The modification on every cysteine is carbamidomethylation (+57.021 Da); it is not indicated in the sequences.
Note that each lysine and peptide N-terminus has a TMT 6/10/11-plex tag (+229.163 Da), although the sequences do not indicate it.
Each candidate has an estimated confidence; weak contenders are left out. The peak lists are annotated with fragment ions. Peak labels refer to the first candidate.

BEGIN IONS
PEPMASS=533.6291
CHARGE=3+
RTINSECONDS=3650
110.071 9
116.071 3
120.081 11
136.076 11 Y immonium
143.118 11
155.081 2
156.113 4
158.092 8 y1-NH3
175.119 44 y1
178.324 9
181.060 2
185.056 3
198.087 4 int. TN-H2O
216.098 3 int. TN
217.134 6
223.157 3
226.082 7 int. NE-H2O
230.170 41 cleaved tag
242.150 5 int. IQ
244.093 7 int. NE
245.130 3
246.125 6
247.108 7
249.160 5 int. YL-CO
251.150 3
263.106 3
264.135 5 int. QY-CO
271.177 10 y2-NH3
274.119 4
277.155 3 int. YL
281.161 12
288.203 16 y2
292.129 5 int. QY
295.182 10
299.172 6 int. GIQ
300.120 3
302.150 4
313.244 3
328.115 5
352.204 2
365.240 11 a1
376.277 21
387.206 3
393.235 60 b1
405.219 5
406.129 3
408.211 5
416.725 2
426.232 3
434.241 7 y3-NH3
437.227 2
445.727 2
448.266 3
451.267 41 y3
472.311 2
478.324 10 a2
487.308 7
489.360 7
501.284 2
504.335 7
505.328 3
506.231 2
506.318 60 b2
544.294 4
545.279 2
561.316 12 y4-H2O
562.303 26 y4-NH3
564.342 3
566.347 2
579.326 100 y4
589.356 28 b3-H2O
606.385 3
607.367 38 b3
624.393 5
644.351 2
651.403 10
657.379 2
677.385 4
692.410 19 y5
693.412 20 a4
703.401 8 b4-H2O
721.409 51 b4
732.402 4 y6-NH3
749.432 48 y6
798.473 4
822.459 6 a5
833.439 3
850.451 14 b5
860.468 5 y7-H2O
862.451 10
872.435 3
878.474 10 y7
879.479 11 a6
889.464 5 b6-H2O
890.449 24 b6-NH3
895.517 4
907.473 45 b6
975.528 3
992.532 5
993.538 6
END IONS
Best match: YLTNEGIQYLR - 99%
PTMs: only the fixed ones
Formula: C70[13C]4H116N17[15N]O21
Mass error: -0.8 ppm
Backbone bonds with an ion: 10 of 10
Protein's organism: Homo sapiens
Order taken from the database: none

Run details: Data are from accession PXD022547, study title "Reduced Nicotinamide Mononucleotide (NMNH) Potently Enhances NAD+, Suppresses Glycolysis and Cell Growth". Sample origin: Homo sapiens. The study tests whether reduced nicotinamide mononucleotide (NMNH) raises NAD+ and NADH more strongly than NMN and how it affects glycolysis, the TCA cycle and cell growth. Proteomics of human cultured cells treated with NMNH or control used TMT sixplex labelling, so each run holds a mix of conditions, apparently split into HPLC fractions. Experimental condition: material: cultured cells. Proteolytic enzyme: trypsin. The instrument was Orbitrap Fusion Lumos, and the fragmentation method was HCD.